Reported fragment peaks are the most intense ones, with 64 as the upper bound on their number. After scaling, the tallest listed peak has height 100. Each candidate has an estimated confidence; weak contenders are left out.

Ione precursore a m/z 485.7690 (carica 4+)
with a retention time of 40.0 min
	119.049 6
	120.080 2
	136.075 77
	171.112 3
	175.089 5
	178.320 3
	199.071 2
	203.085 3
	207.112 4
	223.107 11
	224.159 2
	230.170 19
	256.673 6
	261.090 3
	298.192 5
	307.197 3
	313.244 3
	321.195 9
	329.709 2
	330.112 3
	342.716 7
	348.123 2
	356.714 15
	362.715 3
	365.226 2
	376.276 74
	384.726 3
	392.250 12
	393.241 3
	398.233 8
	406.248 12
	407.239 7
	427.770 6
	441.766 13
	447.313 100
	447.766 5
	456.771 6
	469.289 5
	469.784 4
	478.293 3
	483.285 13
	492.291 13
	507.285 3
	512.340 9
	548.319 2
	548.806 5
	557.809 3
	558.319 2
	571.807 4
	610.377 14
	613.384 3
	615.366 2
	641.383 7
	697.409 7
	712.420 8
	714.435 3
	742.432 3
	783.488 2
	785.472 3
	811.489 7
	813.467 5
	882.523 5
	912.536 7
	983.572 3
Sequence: TPGK[TMT6plex]EAVAMESYAK[TMT6plex] - high, 99%
Modified residues: a TMT 6/10/11-plex tag on K4 and a TMT 6/10/11-plex tag on K14; Formula: C80[13C]8H144N18[15N]2O26S; Monoisotopic mass: 1939.0490 Da; Error: -1.1 ppm; Matched intensity: 75%; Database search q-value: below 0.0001; Observed mass: 1939.047 Da
Fragment ions: 136.075 (imm. Y); 171.112 (a2); 175.089 (internal-AM-CO); 203.085 (internal-AM); 224.159 (y2(2+)); 230.170 (intact tag); 261.090 (internal-ME); 298.192 (b4-H2O(2+)); 307.197 (b4(2+)); 330.112 (internal-MES-H2O); 348.123 (internal-MES); 362.715 (b5-H2O(2+)); 376.276 (y1); 398.233 (b6-H2O(2+)); 407.239 (b6(2+)); 447.313 (y2); 447.766 (b7-H2O(2+)); 456.771 (b7(2+)); 483.285 (b8-H2O(2+)); 492.291 (b8(2+)); 512.340 (internal-PGK[TMT6plex]); 548.806 (b9-H2O(2+)); 557.809 (b9(2+)); 610.377 (y3); 613.384 (b4); 615.366 (internal-GK[TMT6plex]EA); 641.383 (internal-PGK[TMT6plex]E); 697.409 (y4); 712.420 (internal-PGK[TMT6plex]EA); 714.435 (a5); 742.432 (b5); 785.472 (a6); 811.489 (internal-PGK[TMT6plex]EAV); 813.467 (b6); 912.536 (b7); 983.572 (b8)

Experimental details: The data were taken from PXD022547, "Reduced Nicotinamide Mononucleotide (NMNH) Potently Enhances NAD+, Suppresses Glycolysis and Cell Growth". The sample under study is from Homo sapiens. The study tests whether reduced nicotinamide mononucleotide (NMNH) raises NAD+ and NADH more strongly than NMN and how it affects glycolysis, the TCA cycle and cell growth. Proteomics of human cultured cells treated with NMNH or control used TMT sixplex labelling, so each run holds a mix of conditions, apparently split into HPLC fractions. Sample conditions: material: cultured cells. The protease here was trypsin. The instrument was Orbitrap Fusion Lumos, and the fragmentation method was HCD.